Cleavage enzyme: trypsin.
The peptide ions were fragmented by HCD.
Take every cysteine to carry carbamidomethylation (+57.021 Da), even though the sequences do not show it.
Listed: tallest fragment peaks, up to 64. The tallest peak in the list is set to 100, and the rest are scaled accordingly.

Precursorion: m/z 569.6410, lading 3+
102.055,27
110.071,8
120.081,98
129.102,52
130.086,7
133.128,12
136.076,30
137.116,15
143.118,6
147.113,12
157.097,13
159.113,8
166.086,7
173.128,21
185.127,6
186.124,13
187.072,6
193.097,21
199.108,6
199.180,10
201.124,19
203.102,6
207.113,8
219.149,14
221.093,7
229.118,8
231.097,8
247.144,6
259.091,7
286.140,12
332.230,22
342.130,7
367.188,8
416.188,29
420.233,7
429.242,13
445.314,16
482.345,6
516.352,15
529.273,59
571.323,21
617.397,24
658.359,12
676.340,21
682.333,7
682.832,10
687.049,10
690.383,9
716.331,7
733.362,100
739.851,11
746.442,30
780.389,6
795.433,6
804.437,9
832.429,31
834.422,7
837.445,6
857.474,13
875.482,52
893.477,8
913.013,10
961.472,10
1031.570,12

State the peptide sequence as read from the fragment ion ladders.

The precursor's neutral mass is 1705.901 Da, given m/z 569.6410 and charge 3+.

Take water plus a proton (19.018) as the start and read the y series from the C-terminus:
y1 147.113: +128.095 = K
y3 332.230: +185.117 = a gap that could be G + K
y4 445.314: +113.084 = L/I
y5 516.352: +71.038 = A
y6 617.397: +101.045 = T
y7 746.442: +129.045 = E
y8 875.482: +129.040 = E
y? 1031.570: +156.088 = a gap that could be R, or G + V
From: last y ion; to: whole peptide (MH+); difference: 675.34 = a gap that this step does not resolve

Beginning at a proton (1.007), read the b ions from the N-terminus:
b? 416.188: +415.181 = a gap that this step does not resolve
b? 529.273: +113.085 = L/I
b? 676.340: +147.067 = F
b? 733.362: +57.022 = G
b? 832.429: +99.067 = V
b? 961.472: +129.043 = E

Result: {415.181}LFGVEETAL{185.117}K, incomplete where a mass is shown. Any L could be I.

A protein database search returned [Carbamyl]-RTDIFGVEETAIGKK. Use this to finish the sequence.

[Carbamyl]-RTD weighs 415.182, for the gap of 415.181.
GK weighs 185.116, for the gap of 185.117.
Total: 1705.900 Da calculated, 1705.901 Da from the precursor.

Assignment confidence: confident
Assigned peaks: 147.11 y1 | 332.23 y3 | 445.31 y4 | 516.35 y5 | 617.40 y6 | 746.44 y7 | 875.48 y8 | 1031.57 y10 | 416.19 b3 | 529.27 b4 | 676.34 b5 | 733.36 b6 | 367.19 b6(2+) | 832.43 b7 | 961.47 b8 | 129.10 y1-18 | 130.09 y1-17 | 857.47 y8-18 | 429.24 y8-18(2+) | 716.33 b6-17 | 804.44 a7 | 157.10 int. GV | 185.13 int. AI | 186.12 int. GK | 201.12 int. DI-28 | 203.10 int. ET-28 | 229.12 int. DI | 231.10 int. ET | 259.09 int. EE | 286.14 int. GVE | 102.06 immonium E | 120.08 immonium F